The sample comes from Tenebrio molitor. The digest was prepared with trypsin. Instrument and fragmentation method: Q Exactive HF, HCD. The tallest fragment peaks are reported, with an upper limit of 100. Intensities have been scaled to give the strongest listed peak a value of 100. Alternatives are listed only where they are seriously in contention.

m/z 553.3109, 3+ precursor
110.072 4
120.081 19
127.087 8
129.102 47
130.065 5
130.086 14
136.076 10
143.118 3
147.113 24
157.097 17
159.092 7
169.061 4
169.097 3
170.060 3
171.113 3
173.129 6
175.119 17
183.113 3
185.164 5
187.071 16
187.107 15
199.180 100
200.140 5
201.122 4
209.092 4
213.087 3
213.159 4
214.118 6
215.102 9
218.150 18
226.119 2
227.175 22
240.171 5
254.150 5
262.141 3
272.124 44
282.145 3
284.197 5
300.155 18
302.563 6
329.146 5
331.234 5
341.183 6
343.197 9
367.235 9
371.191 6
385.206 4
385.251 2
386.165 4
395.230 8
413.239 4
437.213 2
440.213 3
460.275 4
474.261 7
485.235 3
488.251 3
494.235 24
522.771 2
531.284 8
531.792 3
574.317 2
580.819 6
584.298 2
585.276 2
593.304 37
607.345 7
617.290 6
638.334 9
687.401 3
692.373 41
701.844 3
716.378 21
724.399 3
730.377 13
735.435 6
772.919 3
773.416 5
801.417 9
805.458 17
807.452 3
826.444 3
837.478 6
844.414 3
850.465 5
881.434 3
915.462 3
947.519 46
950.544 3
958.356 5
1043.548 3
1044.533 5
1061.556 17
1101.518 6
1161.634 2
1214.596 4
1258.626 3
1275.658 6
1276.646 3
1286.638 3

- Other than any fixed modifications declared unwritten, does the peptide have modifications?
  Modifications to report: none.

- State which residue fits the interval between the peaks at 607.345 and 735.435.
  The residue matching the gap of 128.090 is lysine (K), residue mass 128.095.

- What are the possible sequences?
  IIGVDVNPDKFEIAK (firm, 99%)

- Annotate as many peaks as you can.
  120.081 is imm(F); 129.102 is y1-H2O; 130.086 is y1-NH3; 147.113 is y1; 199.180 is a2; 200.140 is y2-H2O; 201.122 is y2-NH3; 218.150 is y2; 227.175 is b2; 272.124 is internal GVD; 284.197 is b3; 329.146 is internal DVN; 331.234 is y3; 341.183 is internal PDK; 371.191 is internal GVDV; 385.206 is internal IGVD; 460.275 is y4; 474.261 is y8++; 488.251 is internal PDKF; 522.771 is y9-NH3++; 531.284 is y9++; 580.819 is y10++; 607.345 is y5; 617.290 is internal PDKFE; 638.334 is y11++; 716.378 is y13++; 730.377 is internal PDKFEI; 735.435 is y6; 772.919 is y14++; 773.416 is y14++ M+1; 850.465 is y7; 947.519 is y8; 1043.548 is y9-H2O; 1044.533 is y9-NH3; 1061.556 is y9; 1258.626 is y11-NH3; 1275.658 is y11

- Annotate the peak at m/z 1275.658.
  The ion observed at m/z 1275.658 is y11. It represents the last 11 residues (DVNPDKFEIAK), charge 1+.

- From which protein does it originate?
  S-(hydroxymethyl)glutathione dehydrogenase (GEV33_004412, A0A8J6LDF2), residues 492 to 506.

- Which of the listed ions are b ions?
  b2 and b3.